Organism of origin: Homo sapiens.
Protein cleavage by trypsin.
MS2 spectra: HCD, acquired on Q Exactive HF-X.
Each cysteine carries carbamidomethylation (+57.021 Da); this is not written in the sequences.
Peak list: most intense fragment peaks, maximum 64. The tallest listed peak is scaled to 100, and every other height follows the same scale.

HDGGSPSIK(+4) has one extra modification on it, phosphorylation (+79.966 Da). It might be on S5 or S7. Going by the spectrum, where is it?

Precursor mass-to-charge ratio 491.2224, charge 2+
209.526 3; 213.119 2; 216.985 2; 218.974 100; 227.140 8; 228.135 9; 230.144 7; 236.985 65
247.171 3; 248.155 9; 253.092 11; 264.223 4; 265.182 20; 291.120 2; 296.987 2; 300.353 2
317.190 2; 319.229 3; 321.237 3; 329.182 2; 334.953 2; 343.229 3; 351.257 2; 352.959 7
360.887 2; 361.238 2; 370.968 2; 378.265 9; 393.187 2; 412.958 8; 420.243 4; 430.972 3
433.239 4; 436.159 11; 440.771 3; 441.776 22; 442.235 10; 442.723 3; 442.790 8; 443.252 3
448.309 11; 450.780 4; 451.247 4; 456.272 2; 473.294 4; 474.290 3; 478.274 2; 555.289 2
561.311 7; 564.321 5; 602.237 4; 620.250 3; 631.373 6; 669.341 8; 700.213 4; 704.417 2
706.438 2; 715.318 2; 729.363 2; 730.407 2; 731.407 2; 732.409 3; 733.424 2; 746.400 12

Position of the modification: S5. Written out: HDGGS(ph)PSIK(+4). Putting the modification on S5 matches y3 at 351.257 and y4 at 448.309; putting it on S7 does not.

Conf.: near certain
Identified fragments:
| m/z | ion |
|---|---|
| 264.223 | y2 |
| 351.257 | y3 |
| 448.309 | y4 |
| 253.092 | b2 |
| 631.373 | y7-H3PO4 |
| 746.400 | y8-H3PO4 |
| 436.159 | b5-H3PO4 |
| 620.250 | b7-H3PO4 |
| 700.213 | b7-H2O |
| 442.235 | p-H3PO4^2+ |